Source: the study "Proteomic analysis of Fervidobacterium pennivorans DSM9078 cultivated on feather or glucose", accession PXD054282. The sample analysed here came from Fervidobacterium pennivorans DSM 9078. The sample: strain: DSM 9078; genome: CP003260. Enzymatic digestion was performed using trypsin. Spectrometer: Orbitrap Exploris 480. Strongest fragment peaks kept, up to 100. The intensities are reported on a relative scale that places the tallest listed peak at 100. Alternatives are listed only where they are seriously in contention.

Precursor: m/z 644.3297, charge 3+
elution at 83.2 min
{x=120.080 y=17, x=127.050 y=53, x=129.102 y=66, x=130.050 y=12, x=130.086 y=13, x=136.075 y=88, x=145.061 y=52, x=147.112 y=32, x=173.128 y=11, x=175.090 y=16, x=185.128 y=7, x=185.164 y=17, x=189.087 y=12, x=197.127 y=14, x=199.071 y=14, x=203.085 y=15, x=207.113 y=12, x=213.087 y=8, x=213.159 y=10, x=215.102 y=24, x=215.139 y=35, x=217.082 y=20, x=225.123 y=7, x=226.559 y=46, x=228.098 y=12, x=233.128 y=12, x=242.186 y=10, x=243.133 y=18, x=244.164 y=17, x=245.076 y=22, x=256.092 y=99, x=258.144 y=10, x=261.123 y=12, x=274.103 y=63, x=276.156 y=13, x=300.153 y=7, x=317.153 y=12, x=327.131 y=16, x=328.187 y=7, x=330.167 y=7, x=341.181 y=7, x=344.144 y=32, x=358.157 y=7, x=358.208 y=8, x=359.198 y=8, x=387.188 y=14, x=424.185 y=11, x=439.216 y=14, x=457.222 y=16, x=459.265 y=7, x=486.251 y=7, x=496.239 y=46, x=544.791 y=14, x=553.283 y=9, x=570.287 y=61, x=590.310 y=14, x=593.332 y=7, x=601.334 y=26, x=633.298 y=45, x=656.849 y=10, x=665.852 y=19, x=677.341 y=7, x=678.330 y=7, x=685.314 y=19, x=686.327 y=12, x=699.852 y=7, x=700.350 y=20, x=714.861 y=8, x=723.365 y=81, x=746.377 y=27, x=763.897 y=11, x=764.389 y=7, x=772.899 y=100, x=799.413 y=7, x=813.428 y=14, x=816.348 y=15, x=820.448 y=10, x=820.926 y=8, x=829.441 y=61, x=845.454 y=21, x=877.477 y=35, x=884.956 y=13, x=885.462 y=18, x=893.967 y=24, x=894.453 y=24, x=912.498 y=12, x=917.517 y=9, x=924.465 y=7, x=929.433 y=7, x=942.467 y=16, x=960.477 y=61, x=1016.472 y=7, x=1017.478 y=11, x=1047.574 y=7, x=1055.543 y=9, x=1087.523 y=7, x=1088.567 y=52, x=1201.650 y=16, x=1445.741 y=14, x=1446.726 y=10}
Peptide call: GSEIVDELKDVLHGYEK
ID confidence: 0.99
Modifications: none; Formula: C85H135N21O30; Precursor mass error: -0.6 ppm; Intensity explained: 70%; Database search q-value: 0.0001; Protein's organism: Fervidobacterium pennivorans; Order not fixed by the main ion series: G1-S2
Interpreted peaks:
b2-18: 127.050
y1-18: 129.102
y1-17: 130.086
immonium Y: 136.075
b2: 145.061
y1: 147.112
internal IV-28: 185.164
internal SE-28: 189.087
internal SE-18: 199.071
internal IV: 213.159
internal VD: 215.102
internal EI-28: 215.139
internal SE: 217.082
internal EI-18: 225.123
internal LK: 242.186
internal EI: 243.133
internal DE: 245.076
b3-18: 256.092
y2-18: 258.144
b3: 274.103
y2: 276.156
y5(2+): 317.153
internal IVD: 328.187
internal SEI: 330.167
internal VDE: 344.144
b4: 387.188
y3: 439.216
b5: 486.251
y4: 496.239
y9(2+): 544.791
y10(2+): 601.334
y5: 633.298
y11-18(2+): 656.849
y11(2+): 665.852
y12-17(2+): 714.861
y12(2+): 723.365
y6: 746.377
y13-18(2+): 763.897
y13-17(2+): 764.389
y13(2+): 772.899
y14-18(2+): 820.448
y14-17(2+): 820.926
y14(2+): 829.441
y7: 845.454
y15-18(2+): 884.956
y15-17(2+): 885.462
y15(2+): 893.967
y8-18: 942.467
y8: 960.477
y9: 1088.567
y10: 1201.650
y12: 1445.741